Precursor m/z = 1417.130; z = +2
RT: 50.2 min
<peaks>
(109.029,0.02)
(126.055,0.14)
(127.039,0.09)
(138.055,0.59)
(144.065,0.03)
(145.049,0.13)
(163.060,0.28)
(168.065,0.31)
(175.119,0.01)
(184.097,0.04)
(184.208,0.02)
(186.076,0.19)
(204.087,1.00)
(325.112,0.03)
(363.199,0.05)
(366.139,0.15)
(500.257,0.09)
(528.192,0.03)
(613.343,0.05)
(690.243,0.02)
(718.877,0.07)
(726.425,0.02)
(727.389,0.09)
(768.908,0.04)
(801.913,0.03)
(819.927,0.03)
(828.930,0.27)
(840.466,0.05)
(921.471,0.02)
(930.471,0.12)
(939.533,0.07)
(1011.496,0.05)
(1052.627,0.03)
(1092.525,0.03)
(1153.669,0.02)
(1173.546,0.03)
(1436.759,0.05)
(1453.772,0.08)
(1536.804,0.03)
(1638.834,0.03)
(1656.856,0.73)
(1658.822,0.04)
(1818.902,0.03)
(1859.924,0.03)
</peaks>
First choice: GN[Glycan:HexNAc2Hex6]ETIVNLIHSTR isolated at M+1 [very likely]
Mods: an N-glycan of composition HexNAc2Hex6 on N2 | Formula: C113H190N22O61 | Calculated monoisotopic mass: 2831.2442 Da | Cleavages seen: 9 of 12 | Species: Homo sapiens | Neutral mass: 2832.245 Da (M+1 peak) | Residues whose order the peaks leave open: G1-E3, S11-T12
Peak labels:
175.12: y1
363.20: y3
500.26: y4
613.34: y5
726.43: y6
840.47: y7
939.53: y8
1052.63: y9
1153.67: y10
138.06: ox HexNAc fragment
144.07: ox HexNAc fragment
168.07: ox HexNAc-2H2O
186.08: ox HexNAc-H2O
204.09: ox HexNAc
366.14: ox HexHexNAc
528.19: ox Hex2HexNAc
727.39: Y0++
828.93: Y1++
930.47: Y2++
1011.50: Y3++
1092.53: Y4++
1173.55: Y5++
1453.77: Y0
1656.86: Y1
1859.92: Y2

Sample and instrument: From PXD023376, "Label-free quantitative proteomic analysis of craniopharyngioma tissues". This sample is of Homo sapiens origin. Conditions of this sample: material: tumor tissue; clinical group: adamantinomatous craniopharyngioma. The protease here was trypsin. The spectra come from Q Exactive Plus, and fragmentation was by HCD.